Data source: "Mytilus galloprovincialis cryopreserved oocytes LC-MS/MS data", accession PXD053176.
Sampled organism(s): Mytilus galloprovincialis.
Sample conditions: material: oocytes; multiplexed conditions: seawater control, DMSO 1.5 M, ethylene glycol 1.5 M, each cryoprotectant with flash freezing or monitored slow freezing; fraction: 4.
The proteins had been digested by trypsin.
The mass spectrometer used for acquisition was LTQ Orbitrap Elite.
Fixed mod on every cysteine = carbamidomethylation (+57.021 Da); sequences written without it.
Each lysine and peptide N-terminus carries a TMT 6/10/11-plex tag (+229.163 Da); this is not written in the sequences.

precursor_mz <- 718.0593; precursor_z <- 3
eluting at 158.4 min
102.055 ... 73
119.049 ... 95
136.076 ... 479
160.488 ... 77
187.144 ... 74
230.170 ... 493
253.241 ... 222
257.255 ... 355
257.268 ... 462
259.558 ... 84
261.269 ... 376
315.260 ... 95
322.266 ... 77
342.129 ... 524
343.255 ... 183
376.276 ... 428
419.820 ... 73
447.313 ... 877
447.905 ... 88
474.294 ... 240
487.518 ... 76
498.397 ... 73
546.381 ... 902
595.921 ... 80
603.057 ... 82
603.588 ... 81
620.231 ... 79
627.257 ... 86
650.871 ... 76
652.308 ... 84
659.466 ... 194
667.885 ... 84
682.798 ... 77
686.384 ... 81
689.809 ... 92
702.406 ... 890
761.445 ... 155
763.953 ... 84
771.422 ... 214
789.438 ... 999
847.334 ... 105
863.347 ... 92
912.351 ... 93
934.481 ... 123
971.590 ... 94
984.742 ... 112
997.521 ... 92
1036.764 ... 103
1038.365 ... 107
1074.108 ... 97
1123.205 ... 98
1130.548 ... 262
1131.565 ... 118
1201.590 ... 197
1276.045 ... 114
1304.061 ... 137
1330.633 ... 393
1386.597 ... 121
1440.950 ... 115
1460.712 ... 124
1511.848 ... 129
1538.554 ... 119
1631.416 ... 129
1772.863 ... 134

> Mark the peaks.
immonium E (102.055) | immonium Y (136.076) | whole tag (230.170) | a1 (315.260) | int PED (342.129) | b1 (343.255) | y1 (376.276) | y2 (447.313) | b2 (474.294) | y3 (546.381) | y4 (659.466) | b4 (702.406) | a5 (761.445) | b5-18 (771.422) | b5 (789.438) | b7-18 (997.521) | b9 (1201.590) | b10 (1330.633)

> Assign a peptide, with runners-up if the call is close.
1. LMLDSPEDAEYIVAK [confident]

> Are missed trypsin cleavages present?
None present.